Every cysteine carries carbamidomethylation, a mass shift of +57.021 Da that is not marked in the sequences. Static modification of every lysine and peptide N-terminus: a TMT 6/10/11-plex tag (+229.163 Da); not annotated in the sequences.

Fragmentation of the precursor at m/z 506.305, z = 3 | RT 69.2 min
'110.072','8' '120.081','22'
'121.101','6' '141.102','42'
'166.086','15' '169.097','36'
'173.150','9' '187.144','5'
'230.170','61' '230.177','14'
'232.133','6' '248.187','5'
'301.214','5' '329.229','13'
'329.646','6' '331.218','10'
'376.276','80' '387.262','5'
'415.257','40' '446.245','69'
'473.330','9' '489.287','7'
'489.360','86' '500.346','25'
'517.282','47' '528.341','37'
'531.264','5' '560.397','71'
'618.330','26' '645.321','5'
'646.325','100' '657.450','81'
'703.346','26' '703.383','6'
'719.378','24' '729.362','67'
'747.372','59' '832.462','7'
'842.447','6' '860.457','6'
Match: TDAETLPALK, probability 0.99
Chemical formula: C62[13C]8H119N13[15N]2O21 | Theoretical neutral mass: 1515.8914 Da | Bond coverage: 9 of 9 | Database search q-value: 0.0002 | From protein: Bifunctional 3'-phosphoadenosine 5'-phosphosulfate synthase 1 (PAPSS1, O43252) | Observed mass: 1515.893 Da
Assigned peaks: 141.102 int(PA-CO) | 169.097 int(PA) | 230.170 tag ion | 329.229 y4^2 | 331.218 b1 | 376.276 y1 | 446.245 b2 | 489.287 a3 | 489.360 y2 | 517.282 b3 | 560.397 y3 | 618.330 a4 | 646.325 b4 | 657.450 y4 | 719.378 a5 | 729.362 b5-H2O | 747.372 b5 | 832.462 a6 | 842.447 b6-H2O | 860.457 b6

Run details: The material is from Homo sapiens. The sample: run type: fraction series; material: cells; fraction: 4. The digesting enzyme was trypsin. Instrument: Q Exactive HF, HCD.